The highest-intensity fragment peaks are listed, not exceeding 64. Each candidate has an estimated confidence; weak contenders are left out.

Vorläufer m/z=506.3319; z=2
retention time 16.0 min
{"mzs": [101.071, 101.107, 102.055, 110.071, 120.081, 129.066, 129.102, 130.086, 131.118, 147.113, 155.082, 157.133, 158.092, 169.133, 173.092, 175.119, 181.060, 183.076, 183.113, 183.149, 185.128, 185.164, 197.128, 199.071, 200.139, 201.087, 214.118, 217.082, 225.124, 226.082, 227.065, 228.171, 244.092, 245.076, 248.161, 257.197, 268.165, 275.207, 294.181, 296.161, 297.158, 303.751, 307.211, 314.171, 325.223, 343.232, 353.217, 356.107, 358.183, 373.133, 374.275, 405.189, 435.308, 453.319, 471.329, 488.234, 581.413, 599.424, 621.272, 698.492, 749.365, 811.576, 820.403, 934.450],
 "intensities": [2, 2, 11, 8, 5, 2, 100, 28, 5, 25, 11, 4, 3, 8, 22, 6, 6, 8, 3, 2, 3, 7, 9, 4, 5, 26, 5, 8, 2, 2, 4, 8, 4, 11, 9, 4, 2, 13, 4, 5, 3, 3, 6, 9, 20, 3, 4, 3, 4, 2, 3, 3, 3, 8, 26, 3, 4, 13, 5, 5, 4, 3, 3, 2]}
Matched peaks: y1 +K at 147.113, y2 +K at 275.207, y3 +V at 374.275, y4 +P at 471.329, y5 +K at 599.424, y6 +V at 698.492, y7 +L at 811.576, b2 +EA at 201.087, b3 +L at 314.171, y1-H2O at 129.102, y1-NH3 at 130.086, y2-H2O at 257.197, y4-H2O at 453.319, b2-H2O at 183.076, b3-H2O at 296.161, a1 at 102.055, a2 at 173.092, int. VKP at 325.223, Imm-K at 101.107
Match: EALVKPVKK
Conf.: 99%
Chemical formula: C47H86N12O12
Theoretical neutral mass: 1010.6488 Da
Matched intensity: 62%
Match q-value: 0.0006
Observed mass: 1010.649 Da
Order not fixed by the main ion series: E1-A2

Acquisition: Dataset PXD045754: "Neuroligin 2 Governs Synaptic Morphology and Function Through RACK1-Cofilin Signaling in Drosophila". Sample organism: Drosophila melanogaster. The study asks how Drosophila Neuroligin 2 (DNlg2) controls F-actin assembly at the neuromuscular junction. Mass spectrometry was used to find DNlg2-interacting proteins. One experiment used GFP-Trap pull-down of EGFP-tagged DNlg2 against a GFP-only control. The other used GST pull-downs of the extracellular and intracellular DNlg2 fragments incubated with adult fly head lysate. Sample conditions: extract: affinity pull-down. Peptides were generated by digestion with trypsin. Acquisition details: instrument Q Exactive, fragmentation HCD.